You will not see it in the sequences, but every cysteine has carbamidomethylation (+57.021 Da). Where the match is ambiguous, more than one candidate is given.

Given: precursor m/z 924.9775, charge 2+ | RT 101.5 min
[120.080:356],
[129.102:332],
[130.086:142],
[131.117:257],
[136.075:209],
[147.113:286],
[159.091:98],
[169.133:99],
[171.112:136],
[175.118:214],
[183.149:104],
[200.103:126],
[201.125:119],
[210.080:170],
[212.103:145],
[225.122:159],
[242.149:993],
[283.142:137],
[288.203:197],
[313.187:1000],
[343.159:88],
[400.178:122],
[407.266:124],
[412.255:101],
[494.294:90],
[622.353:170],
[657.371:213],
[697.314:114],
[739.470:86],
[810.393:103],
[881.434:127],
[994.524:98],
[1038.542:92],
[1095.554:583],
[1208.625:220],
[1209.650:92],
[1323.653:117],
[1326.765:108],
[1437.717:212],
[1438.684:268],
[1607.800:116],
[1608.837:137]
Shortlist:
1. IQAVNDIGDGPFSQFIK (prob. 0.99)
Modified residues: none; Monoisotopic mass: 1847.9418 Da; Error: -0.7 ppm; Matched intensity: 58%; Bond coverage: 9 of 16; Measured neutral mass: 1847.940 Da; Residues the ladder does not order: I1-Q2, G8-F12, S13-Q14, F15-I16
Explained peaks:
* 147.11 = y1
* 407.27 = y3
* 622.35 = y5
* 1095.55 = y10
* 1208.63 = y11
* 1323.65 = y12
* 1607.80 = y15
* 242.15 = b2
* 313.19 = b3
* 412.26 = b4
* 129.10 = y1-18
* 130.09 = y1-17
* 225.12 = b2-17
* 171.11 = int. AV
* 200.10 = int. QA
* 343.16 = int. NDI
* 120.08 = Imm-F

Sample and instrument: Organism(s): Rattus norvegicus. Enzyme: trypsin. MS/MS acquired on Q Exactive.